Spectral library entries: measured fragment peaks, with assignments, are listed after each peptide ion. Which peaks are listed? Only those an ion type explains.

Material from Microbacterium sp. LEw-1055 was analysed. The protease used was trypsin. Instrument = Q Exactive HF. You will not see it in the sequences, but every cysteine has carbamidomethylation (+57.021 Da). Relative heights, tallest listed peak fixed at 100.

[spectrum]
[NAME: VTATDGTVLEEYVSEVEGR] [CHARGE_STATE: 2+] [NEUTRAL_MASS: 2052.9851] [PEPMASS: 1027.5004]
# m/z | I(rel) | assignment
173.091 | 20 | int TA
183.112 | 67 | b2-H2O
201.122 | 25 | b2
232.139 | 54 | y2
460.249 | 18 | y4
628.288 | 21 | b7-H2O
676.328 | 29 | y6
775.389 | 19 | y7
1067.491 | 29 | y9
1196.537 | 66 | y10
1309.614 | 89 | y11
1310.627 | 100 | y11 M+1
1408.682 | 24 | y12
1566.744 | 27 | y14
Estimated confidence: 99%

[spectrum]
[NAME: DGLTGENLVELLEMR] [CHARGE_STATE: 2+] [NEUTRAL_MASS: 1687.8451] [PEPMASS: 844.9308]
# m/z | I(rel) | assignment
175.119 | 30 | y1
272.158 | 20 | int GLT
286.142 | 29 | b3
306.159 | 96 | y2
387.184 | 31 | b4
435.205 | 26 | y3
548.290 | 37 | y4
661.367 | 27 | y5
772.390 | 21 | y6-H2O
790.409 | 89 | y6
889.479 | 100 | y7
1002.564 | 33 | y8
1116.607 | 31 | y9
1302.661 | 81 | y11
Estimated confidence: 99%

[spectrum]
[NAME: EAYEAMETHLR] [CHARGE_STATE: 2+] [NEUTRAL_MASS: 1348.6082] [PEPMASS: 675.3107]
# m/z | I(rel) | assignment
136.076 | 100 | immonium Y
175.119 | 13 | y1
201.085 | 12 | b2
293.113 | 13 | int YE
346.137 | 9 | b3-H2O
364.152 | 13 | b3
526.308 | 12 | y4
857.432 | 19 | y7
Estimated confidence: 99%